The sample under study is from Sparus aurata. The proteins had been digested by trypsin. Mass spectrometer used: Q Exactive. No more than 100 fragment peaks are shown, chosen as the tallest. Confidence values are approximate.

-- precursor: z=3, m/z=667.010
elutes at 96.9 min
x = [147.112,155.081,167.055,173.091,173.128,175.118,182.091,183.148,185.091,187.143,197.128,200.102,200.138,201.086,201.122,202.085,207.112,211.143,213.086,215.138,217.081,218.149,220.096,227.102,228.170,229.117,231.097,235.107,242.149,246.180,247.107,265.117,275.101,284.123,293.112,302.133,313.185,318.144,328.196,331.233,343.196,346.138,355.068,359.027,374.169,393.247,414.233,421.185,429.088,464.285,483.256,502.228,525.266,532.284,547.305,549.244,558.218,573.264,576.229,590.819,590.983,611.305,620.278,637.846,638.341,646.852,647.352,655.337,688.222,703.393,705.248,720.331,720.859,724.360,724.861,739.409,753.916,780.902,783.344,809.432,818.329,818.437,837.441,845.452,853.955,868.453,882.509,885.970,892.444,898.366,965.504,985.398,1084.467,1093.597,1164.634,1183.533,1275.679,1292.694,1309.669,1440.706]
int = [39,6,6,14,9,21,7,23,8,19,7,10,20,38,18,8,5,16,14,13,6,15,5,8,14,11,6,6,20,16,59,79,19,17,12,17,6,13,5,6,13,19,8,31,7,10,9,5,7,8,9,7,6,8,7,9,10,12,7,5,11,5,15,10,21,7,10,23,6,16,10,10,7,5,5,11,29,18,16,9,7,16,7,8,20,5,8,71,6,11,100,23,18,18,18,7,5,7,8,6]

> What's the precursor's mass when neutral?
Neutral mass: 1998.008 Da; formula: (m/z − 1.00728) × 3.

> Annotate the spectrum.
y1 (147.112), y2 (246.180), y3 (393.247), y3(2+) (197.128), y4 (464.285), y6 (739.409), y7 (868.453), y8 (965.504), y8(2+) (483.256), y9 (1093.597), y9(2+) (547.305), y10 (1164.634), y11 (1292.694), y11(2+) (646.852), y12(2+) (703.393), y13(2+) (753.916), y14(2+) (818.437), y15(2+) (853.955), b2 (293.112), y2-18 (228.170), y11-17 (1275.679), y11-18(2+) (637.846), y11-17(2+) (638.341), y14-18(2+) (809.432), b2-18 (275.101), b3-18 (346.138), b5-18 (576.229), a2 (265.117), int AET-18 (284.123), int AET (302.133), int LQA (313.185), int QAK (328.196), int TLQ (343.196), int PEF (374.169), int TLQA (414.233), int PEFQ (502.228), int PEFQA (573.264), int PEFQAF (720.331), y11(2+)+i (647.352)

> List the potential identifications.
{"EYAETLQAKPEFQAFVK": "99%"}

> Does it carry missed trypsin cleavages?
None.

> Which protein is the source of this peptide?
Apolipoprotein A-II (apoa2, A0A671WM58), residues 106 to 122.

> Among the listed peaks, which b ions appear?
b2.